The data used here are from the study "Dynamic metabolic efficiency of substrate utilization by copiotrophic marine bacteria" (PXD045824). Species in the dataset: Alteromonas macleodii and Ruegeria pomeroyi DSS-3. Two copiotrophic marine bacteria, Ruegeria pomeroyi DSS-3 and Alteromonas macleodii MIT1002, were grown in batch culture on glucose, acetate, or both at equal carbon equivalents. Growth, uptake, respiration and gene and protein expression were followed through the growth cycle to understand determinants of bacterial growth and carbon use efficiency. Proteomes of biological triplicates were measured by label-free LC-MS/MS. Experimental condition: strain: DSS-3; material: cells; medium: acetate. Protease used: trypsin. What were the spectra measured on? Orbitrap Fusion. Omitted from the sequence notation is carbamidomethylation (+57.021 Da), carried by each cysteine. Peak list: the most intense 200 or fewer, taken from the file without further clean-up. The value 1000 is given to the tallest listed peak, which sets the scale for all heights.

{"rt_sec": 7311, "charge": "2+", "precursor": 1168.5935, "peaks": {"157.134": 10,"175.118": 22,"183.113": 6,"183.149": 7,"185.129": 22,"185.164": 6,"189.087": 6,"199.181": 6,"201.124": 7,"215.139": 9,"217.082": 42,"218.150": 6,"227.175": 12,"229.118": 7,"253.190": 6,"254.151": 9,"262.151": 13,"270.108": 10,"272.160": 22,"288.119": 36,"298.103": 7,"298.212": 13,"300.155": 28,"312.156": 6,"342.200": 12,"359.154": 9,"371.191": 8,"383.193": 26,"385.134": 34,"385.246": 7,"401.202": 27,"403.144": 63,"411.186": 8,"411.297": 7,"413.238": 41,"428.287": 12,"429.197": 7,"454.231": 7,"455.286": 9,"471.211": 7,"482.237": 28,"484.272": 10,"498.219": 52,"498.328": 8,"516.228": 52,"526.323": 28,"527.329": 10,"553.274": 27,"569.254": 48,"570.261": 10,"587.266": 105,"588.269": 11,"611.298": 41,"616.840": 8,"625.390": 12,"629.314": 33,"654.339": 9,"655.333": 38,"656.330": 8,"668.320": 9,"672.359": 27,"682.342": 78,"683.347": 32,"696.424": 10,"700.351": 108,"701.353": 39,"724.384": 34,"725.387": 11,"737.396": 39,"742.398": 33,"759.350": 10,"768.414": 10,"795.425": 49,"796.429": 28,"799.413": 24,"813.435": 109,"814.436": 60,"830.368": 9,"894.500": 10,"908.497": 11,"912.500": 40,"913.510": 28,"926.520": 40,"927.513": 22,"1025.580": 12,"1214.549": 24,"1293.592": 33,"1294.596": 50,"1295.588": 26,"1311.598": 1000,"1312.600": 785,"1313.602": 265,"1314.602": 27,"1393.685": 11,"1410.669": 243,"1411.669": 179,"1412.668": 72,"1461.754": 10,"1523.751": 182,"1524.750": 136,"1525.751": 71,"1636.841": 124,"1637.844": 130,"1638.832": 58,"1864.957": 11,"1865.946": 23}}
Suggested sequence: ALSEADILLVPSCTEALAGYSR (0.99)
Monoisotopic mass: 2335.1730 Da
Error: -0.2 ppm
Share of listed intensity explained: 85%
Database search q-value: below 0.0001
Source protein: Hydrolase, carbon-nitrogen family (SPOA0076, Q5LLF1)
Position in protein: 166-187
Organism: Ruegeria pomeroyi
Neutral mass: 2335.172 Da
Ions assigned: 157.13 a2, 175.12 y1, 183.11 int. LS-H2O, 185.13 b2, 189.09 int. SE-CO, 199.18 int. IL-CO, 201.12 int. LS, 217.08 int. SE, 227.18 int. IL, 229.12 int. DI, 254.15 b3-H2O, 262.15 y2, 270.11 int. SEA-H2O, 272.16 b3, 288.12 int. SEA, 300.16 int. ADI, 342.20 int. DIL, 383.19 b4-H2O, 401.20 b4, 403.14 int. SEAD, 413.24 int. ADIL, 429.20 int. EADI, 454.23 b5-H2O, 455.29 int. DILL, 482.24 y4, 553.27 y5, 569.25 b6-H2O, 570.26 b6-H2O isotope, 587.27 b6, 588.27 b6 isotope, 672.36 a7, 682.34 b7-H2O, 683.35 b7-H2O isotope, 700.35 b7, 701.35 b7 isotope, 737.40 y7, 795.43 b8-H2O, 796.43 b8-H2O isotope, 813.44 b8, 814.44 b8 isotope, 926.52 b9, 1025.58 b10, 1214.55 y11, 1293.59 y12-H2O, 1294.60 y12-H2O isotope, 1311.60 y12, 1312.60 y12 isotope, 1313.60 y12 2nd isotope, 1314.60 y12 3rd isotope, 1410.67 y13, 1411.67 y13 isotope, 1412.67 y13 2nd isotope, 1523.75 y14, 1524.75 y14 isotope, 1525.75 y14 2nd isotope, 1636.84 y15, 1637.84 y15 isotope, 1864.96 y17, 1865.95 y17 isotope